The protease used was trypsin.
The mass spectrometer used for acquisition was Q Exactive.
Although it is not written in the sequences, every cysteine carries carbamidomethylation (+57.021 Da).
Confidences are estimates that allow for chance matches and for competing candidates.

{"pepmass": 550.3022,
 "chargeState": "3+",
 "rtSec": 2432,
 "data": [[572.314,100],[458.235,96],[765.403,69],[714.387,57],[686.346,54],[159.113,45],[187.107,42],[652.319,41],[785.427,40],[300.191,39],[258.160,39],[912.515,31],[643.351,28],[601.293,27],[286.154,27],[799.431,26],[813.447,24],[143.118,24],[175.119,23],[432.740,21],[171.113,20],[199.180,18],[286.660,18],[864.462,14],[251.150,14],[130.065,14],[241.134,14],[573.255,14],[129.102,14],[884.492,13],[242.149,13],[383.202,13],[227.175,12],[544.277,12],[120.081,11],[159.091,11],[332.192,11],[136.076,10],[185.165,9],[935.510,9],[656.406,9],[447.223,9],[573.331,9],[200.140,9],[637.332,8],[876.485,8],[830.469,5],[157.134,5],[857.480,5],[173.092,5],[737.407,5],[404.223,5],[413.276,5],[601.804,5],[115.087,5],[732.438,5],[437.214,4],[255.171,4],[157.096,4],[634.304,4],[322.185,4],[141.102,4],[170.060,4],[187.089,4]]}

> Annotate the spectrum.
175.119  y1
404.223  y3
572.314  y5
286.660  y5++
643.351  y6
714.387  y7
785.427  y8
884.492  y9
251.150  b2
322.185  b3
652.319  b6
765.403  b7
383.202  b7++
864.462  b8
432.740  b8++
935.510  b9
286.154  y2-NH3
458.235  y4-NH3
634.304  b6-H2O
737.407  a7
143.118  internal-GI-CO
171.113  internal-GI
173.092  internal-AT
242.149  internal-VAA
159.091  immonium W

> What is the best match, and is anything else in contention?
{"HLASWGIVAAAPATQR": "99%"}